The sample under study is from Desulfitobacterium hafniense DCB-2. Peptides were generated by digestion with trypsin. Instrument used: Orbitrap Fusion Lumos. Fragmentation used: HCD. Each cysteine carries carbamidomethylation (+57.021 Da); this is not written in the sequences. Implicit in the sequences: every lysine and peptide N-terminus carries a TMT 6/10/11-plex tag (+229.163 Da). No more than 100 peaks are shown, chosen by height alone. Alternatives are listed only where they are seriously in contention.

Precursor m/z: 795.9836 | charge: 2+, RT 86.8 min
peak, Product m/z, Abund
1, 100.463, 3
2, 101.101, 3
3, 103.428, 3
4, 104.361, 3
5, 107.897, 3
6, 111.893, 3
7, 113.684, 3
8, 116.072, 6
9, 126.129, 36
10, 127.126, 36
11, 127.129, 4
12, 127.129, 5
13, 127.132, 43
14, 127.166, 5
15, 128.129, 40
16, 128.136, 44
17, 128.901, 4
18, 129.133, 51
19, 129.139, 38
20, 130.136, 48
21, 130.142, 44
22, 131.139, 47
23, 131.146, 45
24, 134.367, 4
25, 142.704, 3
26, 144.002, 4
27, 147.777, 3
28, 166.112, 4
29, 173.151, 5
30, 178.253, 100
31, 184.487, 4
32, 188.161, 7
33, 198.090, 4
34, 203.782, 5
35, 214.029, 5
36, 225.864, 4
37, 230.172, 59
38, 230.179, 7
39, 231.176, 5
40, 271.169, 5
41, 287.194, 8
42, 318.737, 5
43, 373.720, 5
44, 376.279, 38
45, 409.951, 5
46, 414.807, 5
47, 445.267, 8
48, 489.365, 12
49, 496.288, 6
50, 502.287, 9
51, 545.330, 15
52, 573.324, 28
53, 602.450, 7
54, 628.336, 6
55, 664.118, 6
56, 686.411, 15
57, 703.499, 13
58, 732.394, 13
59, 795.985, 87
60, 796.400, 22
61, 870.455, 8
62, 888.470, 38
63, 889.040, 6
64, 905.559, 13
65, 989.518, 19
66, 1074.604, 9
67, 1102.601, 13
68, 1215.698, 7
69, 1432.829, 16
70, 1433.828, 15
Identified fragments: 376.279 is y1 +K, 489.365 is y2 +L, 602.450 is y3 +L, 703.499 is y4 +T, 905.559 is y6 +SD, 287.194 is b1 +G, 445.267 is b3 +GT, 502.287 is b4 +G, 573.324 is b5 +A, 686.411 is b6 +I, 888.470 is b8 +SD, 989.518 is b9 +T, 1102.601 is b10 +L, 1215.698 is b11 +L, 870.455 is b8-H2O, 545.330 is a5, 1074.604 is a10, 795.985 is p++, 230.172 is tag ion, 126.129 is reporter, 127.126 is reporter, 127.129 is reporter, 127.129 is reporter, 127.132 is reporter, 128.129 is reporter, 128.136 is reporter, 129.133 is reporter, 129.139 is reporter, 130.136 is reporter, 130.142 is reporter, 131.139 is reporter, 131.146 is reporter, 231.176 is tag ion iso1
Rank 1: GGTGAISDTLLK
Chance of being right: 99%
Modified residues: only the fixed ones
Theoretical neutral mass: 1589.9394 Da
Mass error: +8.3 ppm
Matched intensity: 74%
Cleavages seen: 9 of 11
Neutral mass: 1589.953 Da
Residues whose order the peaks leave open: G2-T3, S7-D8